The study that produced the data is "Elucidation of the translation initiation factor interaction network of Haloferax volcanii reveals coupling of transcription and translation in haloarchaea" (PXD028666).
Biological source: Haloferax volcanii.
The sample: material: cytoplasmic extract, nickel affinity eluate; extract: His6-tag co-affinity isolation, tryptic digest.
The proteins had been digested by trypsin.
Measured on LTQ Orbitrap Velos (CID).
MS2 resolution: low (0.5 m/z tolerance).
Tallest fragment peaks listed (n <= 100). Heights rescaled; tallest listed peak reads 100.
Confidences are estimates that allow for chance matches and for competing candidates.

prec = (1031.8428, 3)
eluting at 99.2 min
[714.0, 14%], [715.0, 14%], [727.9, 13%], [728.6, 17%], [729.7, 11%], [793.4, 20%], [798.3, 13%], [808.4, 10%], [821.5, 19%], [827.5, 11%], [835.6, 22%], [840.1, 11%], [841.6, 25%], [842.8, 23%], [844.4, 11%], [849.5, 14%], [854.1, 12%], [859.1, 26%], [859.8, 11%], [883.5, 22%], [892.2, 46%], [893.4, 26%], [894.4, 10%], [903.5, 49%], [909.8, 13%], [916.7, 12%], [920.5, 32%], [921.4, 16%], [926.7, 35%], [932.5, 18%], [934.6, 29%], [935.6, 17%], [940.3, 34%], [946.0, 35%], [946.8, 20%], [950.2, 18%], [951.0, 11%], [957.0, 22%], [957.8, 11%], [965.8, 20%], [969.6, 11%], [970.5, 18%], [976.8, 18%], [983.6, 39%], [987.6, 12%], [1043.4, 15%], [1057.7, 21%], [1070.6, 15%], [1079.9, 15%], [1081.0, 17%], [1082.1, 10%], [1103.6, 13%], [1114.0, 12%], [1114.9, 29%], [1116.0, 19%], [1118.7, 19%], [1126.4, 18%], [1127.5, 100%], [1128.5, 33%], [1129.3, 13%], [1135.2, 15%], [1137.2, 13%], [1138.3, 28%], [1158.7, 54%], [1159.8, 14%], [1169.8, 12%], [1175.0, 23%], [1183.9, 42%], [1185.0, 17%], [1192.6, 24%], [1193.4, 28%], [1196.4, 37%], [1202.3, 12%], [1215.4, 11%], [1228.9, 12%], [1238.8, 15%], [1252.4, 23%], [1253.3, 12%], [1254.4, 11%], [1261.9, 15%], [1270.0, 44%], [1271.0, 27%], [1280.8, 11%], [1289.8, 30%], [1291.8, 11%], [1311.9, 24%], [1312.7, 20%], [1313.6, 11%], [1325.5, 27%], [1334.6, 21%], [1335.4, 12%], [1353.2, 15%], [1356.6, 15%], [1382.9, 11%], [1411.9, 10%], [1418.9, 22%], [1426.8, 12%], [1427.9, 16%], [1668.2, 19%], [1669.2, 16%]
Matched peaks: b20++ 1127.5; y10 1158.7; y16++ 892.2; y22++ 1270.0; b21++ 1183.9; b26+++ 983.6; y11 1289.8; b8 934.6; y7 841.6; b22++ 1252.4; y9 1057.7; b7 821.5; y6 728.6; b8 M+1 935.6; b24++ 1353.2; y10 M+1 1159.8; y20++ 1137.2; y12 1426.8; b12 1382.9
Candidates, best first:
1) SLVQQHQLVYDALGDHMTTDIHAMELK (prob. 99%)
Modifications: none
Chemical formula: C134H213N37O43S2
Monoisotopic mass: 3092.5059 Da
Precursor mass error: +0.2 ppm
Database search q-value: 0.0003
From protein: BolA family transcriptional regulator (FQA18_07150, A0A558GC38)
Protein positions: 49-75
Taxon: Haloferax volcanii
Measured neutral mass: 3092.507 Da